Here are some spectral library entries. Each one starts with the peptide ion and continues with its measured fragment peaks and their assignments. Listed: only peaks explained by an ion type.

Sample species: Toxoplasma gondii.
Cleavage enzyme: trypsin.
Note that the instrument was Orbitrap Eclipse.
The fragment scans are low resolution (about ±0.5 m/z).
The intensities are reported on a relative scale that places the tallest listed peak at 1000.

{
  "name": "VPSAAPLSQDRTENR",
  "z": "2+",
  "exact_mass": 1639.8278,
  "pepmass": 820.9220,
  "msms": [[169.16,87,"a2"],[175.13,271,"y1"],[256.16,158,"a3"],[289.20,396,"y2"],[327.24,331,"a4"],[355.25,110,"b4"],[398.31,136,"a5"],[426.30,215,"b5"],[519.31,124,"y4"],[608.60,287,"y10++"],[644.01,131,"y11++"],[658.44,97,"y5-NH3"],[675.46,286,"y5"],[676.44,78,"y5 isotope"],[679.55,77,"y12++"],[723.10,215,"y13++"],[771.61,730,"y14++"],[812.32,1000,"precursor-H2O++"],[966.57,144,"b10"],[988.57,88,"y8-NH3"],[1198.72,452,"y10-NH3"],[1199.70,239,"y10-NH3 isotope"],[1215.68,104,"y10"],[1352.80,195,"b13"],[1353.83,120,"b13 isotope"],[1427.84,79,"y13-NH3"],[1466.85,89,"b14"]]
}
Estimated confidence: very high

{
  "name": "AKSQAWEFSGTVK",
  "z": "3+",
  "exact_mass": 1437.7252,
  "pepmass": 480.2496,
  "msms": [[120.04,959,"F immonium"],[147.10,295,"y1"],[159.06,1000,"W immonium"],[246.21,494,"y2"],[287.17,277,"b3"],[404.27,388,"y4"],[473.23,278,"y5-H2O"],[486.29,413,"b5"],[491.37,724,"y5"],[492.33,288,"y5 isotope"],[638.44,984,"y6"],[675.40,294,"y12-H2O++"],[767.50,778,"y7"]]
}
Estimated confidence: very high

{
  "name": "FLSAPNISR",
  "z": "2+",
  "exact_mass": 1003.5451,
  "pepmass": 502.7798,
  "msms": [[86.07,347,"L/I immonium"],[175.09,80,"y1"],[233.15,435,"a2"],[261.15,158,"b2"],[262.14,41,"y2"],[293.83,108,"y5++"],[330.21,67,"b3-H2O"],[348.19,86,"b3"],[569.41,62,"y5-NH3"],[586.38,380,"y5"],[587.43,113,"y5 isotope"],[657.40,107,"y6"],[658.42,40,"y6 isotope"],[744.48,1000,"y7"],[745.51,367,"y7 isotope"],[857.58,49,"y8"]]
}
Estimated confidence: very high

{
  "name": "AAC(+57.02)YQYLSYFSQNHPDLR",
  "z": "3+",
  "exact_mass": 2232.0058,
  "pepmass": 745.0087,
  "msms": [[120.09,341,"F immonium"],[136.10,575,"Y immonium"],[175.17,370,"y1"],[288.26,1000,"y2"],[303.18,744,"b3"],[500.35,645,"y4"],[557.33,333,"y9++"],[682.58,641,"y11++"],[751.53,329,"y6"],[820.42,368,"y13++"],[884.42,316,"y14++"],[1363.77,369,"y11"]]
}
Estimated confidence: very high

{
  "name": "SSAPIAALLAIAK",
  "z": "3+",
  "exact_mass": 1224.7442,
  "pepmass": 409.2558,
  "msms": [[86.10,317,"L/I immonium"],[129.16,102,"y1-H2O"],[147.12,91,"y1"],[157.09,95,"b2-H2O"],[175.13,1000,"b2"],[218.15,94,"y2"],[331.26,83,"y3"],[343.27,54,"b4"],[402.32,111,"y4"],[515.41,101,"y5"]]
}
Estimated confidence: very high

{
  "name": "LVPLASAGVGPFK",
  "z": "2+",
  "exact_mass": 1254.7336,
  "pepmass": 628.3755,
  "msms": [[120.10,284,"F immonium"],[147.07,154,"y1"],[185.10,391,"a2"],[213.13,188,"b2"],[282.20,300,"a3"],[448.32,265,"y4"],[473.82,193,"y10++"],[522.57,1000,"y11++"],[547.49,147,"y5"],[604.39,168,"y6"],[657.41,290,"y7-H2O"],[675.55,153,"y7"],[691.53,166,"b8-H2O"],[762.54,365,"y8"],[833.54,989,"y9"],[834.58,390,"y9 isotope"],[946.59,289,"y10"],[1043.71,327,"y11"],[1044.71,259,"y11 isotope"]]
}
Estimated confidence: very high